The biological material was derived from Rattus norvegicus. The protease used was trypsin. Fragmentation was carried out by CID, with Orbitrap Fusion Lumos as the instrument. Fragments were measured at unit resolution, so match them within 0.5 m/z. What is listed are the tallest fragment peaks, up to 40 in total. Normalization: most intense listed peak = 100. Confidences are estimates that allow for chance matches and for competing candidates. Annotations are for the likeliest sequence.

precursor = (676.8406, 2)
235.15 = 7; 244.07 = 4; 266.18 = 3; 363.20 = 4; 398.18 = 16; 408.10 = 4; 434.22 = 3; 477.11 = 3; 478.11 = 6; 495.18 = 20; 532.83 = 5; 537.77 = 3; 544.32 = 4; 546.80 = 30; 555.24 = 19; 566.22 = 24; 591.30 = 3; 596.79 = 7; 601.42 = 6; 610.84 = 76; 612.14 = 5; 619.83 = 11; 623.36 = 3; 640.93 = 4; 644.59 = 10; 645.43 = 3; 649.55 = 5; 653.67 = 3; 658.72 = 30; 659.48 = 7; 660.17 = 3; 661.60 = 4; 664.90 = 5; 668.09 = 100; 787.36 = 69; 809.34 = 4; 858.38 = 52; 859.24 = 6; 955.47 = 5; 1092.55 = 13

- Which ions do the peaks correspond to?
  244.07 = y(2)-NH3, 398.18 = y(3), 477.11 = y(4)-H2O, 478.11 = y(4)-NH3, 495.18 = y(4), 544.32 = b(3), 546.80 = b(9) 2+, 566.22 = y(5), 601.42 = b(4), 610.84 = b(10) 2+, 668.09 = precursor-H2O 2+, 787.36 = b(6), 809.34 = y(8), 858.38 = b(7), 859.24 = b(7) isotope, 955.47 = b(8), 1092.55 = b(9)

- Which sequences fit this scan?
  (+229.16)-SNLGADAPHQN
Match confidence: 99%
Next best: -